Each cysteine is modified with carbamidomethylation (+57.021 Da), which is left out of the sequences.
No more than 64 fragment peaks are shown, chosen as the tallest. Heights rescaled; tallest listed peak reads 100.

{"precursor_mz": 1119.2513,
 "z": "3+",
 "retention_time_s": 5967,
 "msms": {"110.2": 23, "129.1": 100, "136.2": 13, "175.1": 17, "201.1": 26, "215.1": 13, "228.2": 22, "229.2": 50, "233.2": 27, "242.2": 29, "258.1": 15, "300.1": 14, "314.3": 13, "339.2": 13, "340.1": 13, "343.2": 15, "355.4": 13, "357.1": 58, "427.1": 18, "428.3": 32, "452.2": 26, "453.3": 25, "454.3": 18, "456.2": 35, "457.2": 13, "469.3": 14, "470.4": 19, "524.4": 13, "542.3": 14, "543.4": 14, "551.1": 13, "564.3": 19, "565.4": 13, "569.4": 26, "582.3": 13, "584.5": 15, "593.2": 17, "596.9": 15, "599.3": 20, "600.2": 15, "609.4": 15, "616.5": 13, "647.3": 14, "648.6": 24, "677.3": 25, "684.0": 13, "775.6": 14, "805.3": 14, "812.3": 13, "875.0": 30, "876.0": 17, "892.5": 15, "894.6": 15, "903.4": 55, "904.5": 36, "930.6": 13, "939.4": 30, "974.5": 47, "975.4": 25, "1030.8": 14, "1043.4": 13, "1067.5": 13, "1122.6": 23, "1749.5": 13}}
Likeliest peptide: VEAGVIKDQLNQALKPYGYFFAPELSTSNR (99%)
Mods: none
Formula: C153H235N39O46
Monoisotopic mass: 3354.7248 Da
Error: +2.2 ppm
Matched intensity: 48%
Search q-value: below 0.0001
Measured neutral mass: 3354.732 Da
Labelled peaks: immonium Y at 136.2, y1 at 175.1, a2 at 201.1, b2 at 229.2, b3 at 300.1, b4-H2O or y6²⁺ at 339.2, b4 at 357.1, a5 at 428.3, y8²⁺ at 452.2, b5 at 456.2, b5 isotope at 457.2, y5 at 564.3, b6 at 569.4, b11²⁺ at 584.5, b12²⁺ at 648.6, y6 at 677.3, b13²⁺ at 684.0, b8 at 812.3, y15²⁺ at 875.0, y8 at 903.4, y8 isotope at 904.5, y16²⁺ at 939.4, y9 at 974.5, y9 isotope at 975.4, y28³⁺ at 1043.4

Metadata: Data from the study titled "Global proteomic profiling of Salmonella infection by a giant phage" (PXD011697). This sample is of Salmonella phage SPN3US origin. Enzymatic digestion was performed using trypsin. Analysis was carried out on Orbitrap Fusion Lumos. Low-resolution MS/MS; allow 0.5 m/z on fragment masses.